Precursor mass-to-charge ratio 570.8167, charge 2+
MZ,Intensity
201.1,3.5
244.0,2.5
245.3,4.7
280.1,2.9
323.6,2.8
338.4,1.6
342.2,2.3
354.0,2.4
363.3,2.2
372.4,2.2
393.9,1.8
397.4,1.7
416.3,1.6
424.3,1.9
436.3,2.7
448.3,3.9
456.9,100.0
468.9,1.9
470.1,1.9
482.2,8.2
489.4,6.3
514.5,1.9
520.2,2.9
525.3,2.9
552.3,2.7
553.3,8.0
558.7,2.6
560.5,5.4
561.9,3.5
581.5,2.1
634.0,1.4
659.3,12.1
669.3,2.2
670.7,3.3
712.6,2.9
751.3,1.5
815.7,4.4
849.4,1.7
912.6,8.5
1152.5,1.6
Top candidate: DLPGVVAVQDK
Estimated probability: 99%
Other candidates: none found
Modifications: none | Molecular formula: C50H85N13O17 | Precursor error: +0.2 ppm | Backbone bonds with an ion: 5 of 10 | Source protein: Phosphoglycerate kinase (pgk, A0A136WDD3) | Residues: 387-397 | Taxon: Anaerotignum neopropionicum
Identified fragments: a2 (201.1), y2-NH3 (245.3), y3-H2O (372.4), y9 2+ (456.9), b5 (482.2), y4 (489.4), y5 (560.5), p-H2O 2+ (561.9), b6 (581.5), y6 (659.3), y8 (815.7), y9 (912.6)

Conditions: Species in the dataset: Acetobacterium wieringae and Anaerotignum neopropionicum DSM 3847. The sample: strain: Acetobacterium wieringae strain JM + Anaerotignum neopropionicum DSM 3847; material: cell pellet; treatment: carbon monoxide with 20 mM acetate; medium: basal medium with 1 mM formate, 0.1 g/L yeast extract, 20 mM acetate, CO/N2/CO2 (50:30:20) headspace; time: day 15; extract: SDS lysate, in-gel trypsin digest; fraction: gel slice 1. Protein cleavage by trypsin. Fragmentation was carried out by CID, with LTQ Orbitrap as the instrument. Fragment masses are of low resolution, good to about 0.5 m/z.